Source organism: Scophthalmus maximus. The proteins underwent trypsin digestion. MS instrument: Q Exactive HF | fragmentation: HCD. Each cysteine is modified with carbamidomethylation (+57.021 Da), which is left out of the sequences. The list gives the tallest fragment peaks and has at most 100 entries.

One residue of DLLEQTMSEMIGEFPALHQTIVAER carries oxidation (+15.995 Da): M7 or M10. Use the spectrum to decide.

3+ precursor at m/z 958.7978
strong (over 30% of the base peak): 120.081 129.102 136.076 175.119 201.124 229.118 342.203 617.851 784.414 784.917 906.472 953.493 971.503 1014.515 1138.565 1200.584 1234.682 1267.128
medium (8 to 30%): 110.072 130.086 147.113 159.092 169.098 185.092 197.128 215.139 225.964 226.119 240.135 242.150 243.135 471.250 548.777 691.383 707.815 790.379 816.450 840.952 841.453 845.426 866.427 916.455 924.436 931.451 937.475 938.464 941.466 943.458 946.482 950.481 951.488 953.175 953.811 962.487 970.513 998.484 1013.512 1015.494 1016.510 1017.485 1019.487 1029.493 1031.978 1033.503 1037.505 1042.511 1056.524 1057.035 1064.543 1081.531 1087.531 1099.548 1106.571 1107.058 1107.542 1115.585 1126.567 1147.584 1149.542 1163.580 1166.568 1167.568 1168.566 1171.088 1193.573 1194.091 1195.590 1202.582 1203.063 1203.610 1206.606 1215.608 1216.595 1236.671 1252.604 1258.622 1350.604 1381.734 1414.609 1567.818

It is M7, and not M10, that fits y16++ at 906.472 and y18++ at 1014.515. The modification is on M7: DLLEQTM(ox)SEMIGEFPALHQTIVAER.

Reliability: 0.90
Annotation:
* 175.119 = y1
* 816.450 = y7
* 1234.682 = y11
* 617.851 = y11++
* 1381.734 = y12
* 691.383 = y12++
* 1567.818 = y14
* 784.414 = y14++
* 840.952 = y15++
* 906.472 = y16++
* 1014.515 = y18++
* 1138.565 = y20++
* 1202.582 = y21++
* 1267.128 = y22++
* 229.118 = b2
* 342.203 = b3
* 471.250 = b4
* 962.487 = y17-NH3++
* 1193.573 = y21-H2O++
* 1194.091 = y21-NH3++
* 201.124 = a2
* 937.475 = prec-CH4SO+++
* 110.072 = imm(H)
* 120.081 = imm(F)
* 784.917 = y14++ M+1
* 841.453 = y15++ M+1